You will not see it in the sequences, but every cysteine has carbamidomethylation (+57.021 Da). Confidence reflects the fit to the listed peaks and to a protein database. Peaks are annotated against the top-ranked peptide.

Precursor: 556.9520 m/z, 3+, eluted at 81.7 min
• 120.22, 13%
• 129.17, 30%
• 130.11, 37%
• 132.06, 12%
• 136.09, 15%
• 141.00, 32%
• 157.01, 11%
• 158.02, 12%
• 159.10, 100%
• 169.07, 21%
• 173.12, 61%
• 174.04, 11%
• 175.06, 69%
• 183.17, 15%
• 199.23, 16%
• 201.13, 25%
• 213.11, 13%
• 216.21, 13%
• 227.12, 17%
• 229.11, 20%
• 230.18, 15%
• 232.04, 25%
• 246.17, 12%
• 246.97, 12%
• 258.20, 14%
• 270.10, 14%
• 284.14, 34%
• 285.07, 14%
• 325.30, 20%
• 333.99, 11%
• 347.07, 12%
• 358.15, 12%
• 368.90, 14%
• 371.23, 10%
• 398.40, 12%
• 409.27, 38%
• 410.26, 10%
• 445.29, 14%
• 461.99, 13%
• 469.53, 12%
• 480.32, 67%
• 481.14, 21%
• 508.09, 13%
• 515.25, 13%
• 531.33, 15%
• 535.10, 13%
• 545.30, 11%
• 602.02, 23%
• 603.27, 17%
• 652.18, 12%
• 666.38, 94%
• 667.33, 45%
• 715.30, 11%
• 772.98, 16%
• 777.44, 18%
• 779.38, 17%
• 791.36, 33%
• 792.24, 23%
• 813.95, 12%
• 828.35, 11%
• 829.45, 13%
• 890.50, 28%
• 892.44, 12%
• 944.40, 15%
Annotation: y(1) +R = 175.06, y(2) +A = 246.17, y(3) +Y = 409.27, y(4) +A = 480.32, y(5) +W = 666.38, y(6) +L = 779.38, b(2) +SK = 216.21, b(5) +LSE = 545.30, b(8) +MDV = 890.50, b(7) or y(13)++ = 791.36, imm. Y = 136.09, imm. W = 159.10, y(3) iso1 = 410.26, y(4) iso1 = 481.14, y(5) iso1 = 667.33
ID: SKLSEMDVLWAYAR
Assignment confidence: 99%
Modified residues: none; Calculated monoisotopic mass: 1667.8341 Da; Precursor mass error: +0.0 ppm; Intensity explained: 40%; Cleavages seen: 8 of 13; Stretches of unproven order: S1-K2, L3-E5, M6-V8

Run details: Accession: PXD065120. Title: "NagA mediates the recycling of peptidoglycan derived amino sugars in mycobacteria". The specimen is from Mycolicibacterium smegmatis. Conditions of this sample: material: whole cells; medium: Middlebrook 7H9; time: mid-exponential phase (OD600 0.8); genotype: nagA deletion mutant. Protease used: trypsin. The instrument in this experiment was Orbitrap Fusion. Expect fragment mass errors of up to 0.5 m/z.